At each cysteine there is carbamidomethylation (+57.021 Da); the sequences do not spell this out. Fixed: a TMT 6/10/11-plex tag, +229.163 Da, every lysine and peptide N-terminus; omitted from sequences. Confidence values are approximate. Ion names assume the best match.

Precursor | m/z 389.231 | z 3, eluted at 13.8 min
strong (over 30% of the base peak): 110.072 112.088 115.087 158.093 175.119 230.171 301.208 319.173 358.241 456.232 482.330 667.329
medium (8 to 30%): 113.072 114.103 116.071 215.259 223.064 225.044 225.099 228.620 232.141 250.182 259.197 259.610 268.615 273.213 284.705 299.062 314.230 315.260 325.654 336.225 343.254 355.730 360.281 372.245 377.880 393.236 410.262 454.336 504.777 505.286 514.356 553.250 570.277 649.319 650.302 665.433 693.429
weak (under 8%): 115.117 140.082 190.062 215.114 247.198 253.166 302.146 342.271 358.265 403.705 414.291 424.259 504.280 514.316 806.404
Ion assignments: 110.072 = imm H | 112.088 = imm R-17 | 158.093 = y1-17 | 175.119 = y1 | 215.114 = y2-17 | 225.099 = int HS | 228.620 = y4^2 | 230.171 = tag ion | 232.141 = y2 | 250.182 = b2^2 | 302.146 = y3-17 | 315.260 = a1 | 319.173 = y3 | 325.654 = y6-17^2 | 343.254 = b1 | 355.730 = b4^2 | 403.705 = y7-17^2 | 424.259 = b5^2 | 456.232 = y4 | 482.330 = b2-17 | 553.250 = y5-17 | 570.277 = y5 | 649.319 = y6-18 | 650.302 = y6-17 | 667.329 = y6 | 693.429 = b4-17 | 806.404 = y7-17
First choice: LRPNHSGR (0.99)
Molecular formula: C46[13C]4H85N18[15N]O13 | Calculated monoisotopic mass: 1164.6679 Da | Share of listed intensity explained: 54% | Cleavages seen: 7 of 7 | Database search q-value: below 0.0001

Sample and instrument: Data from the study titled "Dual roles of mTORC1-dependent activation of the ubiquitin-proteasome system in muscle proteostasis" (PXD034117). The sample derives from Mus musculus. Experimental condition: material: skeletal muscle. The peptides come from proteins digested with trypsin. Spectra from Q Exactive HF.